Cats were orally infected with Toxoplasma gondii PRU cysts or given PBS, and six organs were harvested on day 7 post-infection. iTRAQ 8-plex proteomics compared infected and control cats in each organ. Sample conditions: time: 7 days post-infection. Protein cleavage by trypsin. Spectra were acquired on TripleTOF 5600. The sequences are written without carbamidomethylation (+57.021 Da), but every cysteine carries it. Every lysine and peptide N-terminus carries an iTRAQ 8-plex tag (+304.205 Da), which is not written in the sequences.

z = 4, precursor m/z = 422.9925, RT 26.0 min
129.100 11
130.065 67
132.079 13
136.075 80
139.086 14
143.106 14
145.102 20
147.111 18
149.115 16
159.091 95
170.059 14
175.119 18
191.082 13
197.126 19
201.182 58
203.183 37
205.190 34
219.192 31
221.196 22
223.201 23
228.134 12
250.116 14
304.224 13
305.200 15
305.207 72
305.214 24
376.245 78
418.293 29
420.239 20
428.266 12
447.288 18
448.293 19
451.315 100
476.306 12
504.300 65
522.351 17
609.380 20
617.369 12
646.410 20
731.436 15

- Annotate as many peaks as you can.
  {"y1 +K": 451.315, "y2 +A": 522.351, "y3 +S": 609.380, "y3^2": 305.200, "b1 +A": 376.245, "b2 +Q": 504.300, "b4 +LN": 731.436, "a2": 476.306, "internal-LN": 228.134, "imm Y": 136.075, "imm W": 159.091, "whole tag": 305.207}

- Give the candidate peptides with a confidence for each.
  1. AQLNYWSAK (99%)

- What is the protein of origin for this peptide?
  Molecule interacting with CasL protein 1 (MICAL1, A0ABI7VWA0), residues 92 to 100.